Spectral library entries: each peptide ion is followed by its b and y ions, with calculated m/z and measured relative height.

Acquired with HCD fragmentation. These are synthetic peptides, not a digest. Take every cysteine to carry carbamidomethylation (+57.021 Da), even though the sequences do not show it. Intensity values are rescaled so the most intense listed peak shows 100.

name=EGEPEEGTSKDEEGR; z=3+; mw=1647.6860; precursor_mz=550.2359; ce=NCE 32
Mass | int | annotation
187.0713 | 9 | b2
232.1404 | 6 | y2
316.1139 | 3 | b3
410.6934 | 4 | y7^2
461.2173 | 5 | y8^2
489.7280 | 18 | y9^2
490.2256 | 11 | y4
554.2493 | 26 | y10^2
605.2526 | 8 | y5
618.7706 | 17 | y11^2
667.2969 | 100 | y12^2
1107.4912 | 5 | y10

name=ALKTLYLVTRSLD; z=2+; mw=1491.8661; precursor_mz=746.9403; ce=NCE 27
Mass | int | annotation
134.0448 | 1 | y1
185.1284 | 10 | b2
247.1288 | 2 | y2
313.2234 | 23 | b3
334.1609 | 2 | y3
414.2711 | 40 | b4
490.2620 | 14 | y4
502.3130 | 1 | b9^2
527.3552 | 35 | b5
580.3635 | 19 | b10^2
591.3097 | 36 | y5
623.8795 | 28 | b11^2
654.8797 | 100 | y11^2
680.4216 | 34 | b12^2
690.3781 | 58 | y6
711.4218 | 9 | y12^2
803.4622 | 64 | y7
902.5710 | 9 | b8
966.5255 | 95 | y8
1003.6187 | 3 | b9
1079.6095 | 48 | y9
1159.7197 | 3 | b10
1180.6572 | 83 | y10
1246.7518 | 2 | b11
1308.7522 | 8 | y11

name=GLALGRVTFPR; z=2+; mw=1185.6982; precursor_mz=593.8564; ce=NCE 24
Mass | int | annotation
171.1128 | 32 | b2
175.1190 | 43 | y1
242.1499 | 68 | b3
272.1717 | 55 | y2
355.2340 | 19 | b4
419.2401 | 20 | y3
520.2878 | 19 | y4
568.3566 | 21 | b6
619.3562 | 48 | y5
768.4727 | 28 | b8
915.5411 | 100 | b9
1012.5938 | 29 | b10

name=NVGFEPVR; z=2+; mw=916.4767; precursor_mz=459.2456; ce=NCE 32
Mass | int | annotation
175.1190 | 9 | y1
214.1186 | 18 | b2
271.1401 | 4 | b3
274.1874 | 1 | y2
324.1792 | 1 | y5^2
371.2401 | 26 | y3
402.2242 | 1 | y7^2
500.2827 | 8 | y4
647.3511 | 9 | y5
704.3726 | 100 | y6

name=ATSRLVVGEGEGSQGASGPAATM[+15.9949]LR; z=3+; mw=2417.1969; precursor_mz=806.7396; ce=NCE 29
Mass | int | annotation
175.1190 | 11 | y1
288.2030 | 5 | y2
388.2102 | 59 | y7^2
416.2252 | 6 | b4
416.7209 | 14 | y8^2
435.2384 | 11 | y3
460.2369 | 4 | y9^2
485.7694 | 2 | b10^2
495.7555 | 2 | y10^2
524.2662 | 3 | y11^2
529.3093 | 7 | b5
536.2861 | 38 | y4
550.2908 | 5 | b11^2
578.8015 | 8 | b12^2
588.2955 | 5 | y12^2
607.3232 | 30 | y5
622.3175 | 11 | b13^2
628.3777 | 55 | b6
631.8115 | 2 | y13^2
660.3223 | 3 | y14^2
678.3604 | 18 | y6
686.3468 | 3 | b14^2
714.8575 | 35 | b15^2
724.8436 | 3 | y15^2
727.4461 | 94 | b7
750.3761 | 9 | b16^2
753.3543 | 4 | y16^2
775.4131 | 83 | y7
784.4676 | 12 | b8
793.8921 | 4 | b17^2
832.4346 | 87 | y8
846.3863 | 4 | y18^2
913.5101 | 47 | b9
919.4666 | 100 | y9
970.5316 | 15 | b10
990.5037 | 21 | y10
1047.5251 | 62 | y11
1099.5742 | 38 | b11
1156.5957 | 20 | b12
1175.5837 | 9 | y12
1243.6277 | 20 | b13
1319.6372 | 4 | y14
1371.6863 | 11 | b14
1428.7078 | 6 | b15
1499.7449 | 5 | b16
1586.7769 | 4 | b17
1643.7983 | 6 | b18

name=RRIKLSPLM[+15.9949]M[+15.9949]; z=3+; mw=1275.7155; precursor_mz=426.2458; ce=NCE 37
Mass | int | annotation
157.1084 | 7 | b2^2
166.0532 | 100 | y1
277.6979 | 6 | b4^2
313.0887 | 23 | y2
334.2399 | 4 | b5^2
377.7560 | 34 | b6^2
426.2935 | 35 | b3
482.8244 | 100 | b8^2
554.3885 | 2 | b4
556.3420 | 5 | b9^2
667.4726 | 3 | b5
851.5574 | 4 | b7